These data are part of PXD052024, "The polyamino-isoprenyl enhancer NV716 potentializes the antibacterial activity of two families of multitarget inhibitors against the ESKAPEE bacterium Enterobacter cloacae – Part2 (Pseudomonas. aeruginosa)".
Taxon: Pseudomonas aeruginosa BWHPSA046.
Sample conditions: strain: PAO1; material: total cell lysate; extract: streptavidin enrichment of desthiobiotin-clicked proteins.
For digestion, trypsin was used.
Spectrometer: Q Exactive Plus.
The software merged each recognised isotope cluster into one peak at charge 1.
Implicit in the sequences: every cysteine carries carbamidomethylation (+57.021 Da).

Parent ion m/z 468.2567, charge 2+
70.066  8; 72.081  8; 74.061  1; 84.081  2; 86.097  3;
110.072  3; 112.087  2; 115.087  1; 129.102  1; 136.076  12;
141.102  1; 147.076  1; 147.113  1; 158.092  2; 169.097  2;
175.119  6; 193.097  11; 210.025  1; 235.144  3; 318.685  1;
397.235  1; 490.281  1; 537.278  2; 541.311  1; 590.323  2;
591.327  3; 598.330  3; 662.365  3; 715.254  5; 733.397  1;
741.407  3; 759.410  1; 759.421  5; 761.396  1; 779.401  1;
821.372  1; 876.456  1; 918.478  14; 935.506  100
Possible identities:
1. RLEAAGYR (90%)
Mods: none
Calculated monoisotopic mass: 934.4985 Da
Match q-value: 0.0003
Source protein: Probable M18 family aminopeptidase 2 (apeB, Q9HYZ3)
Residues: 29-36
Protein's organism: Pseudomonas aeruginosa
Order not shown by the fragments: L2-E3
Peak annotations: y1 at 175.119, y5 at 537.278, y7 at 779.401, b5 at 541.311, b6 at 598.330, b7 at 761.396, y1-NH3 at 158.092, a7 at 733.397, parent at 935.506, Imm-L/I at 86.097, Imm-R-NH3 at 112.087, Imm-Y at 136.076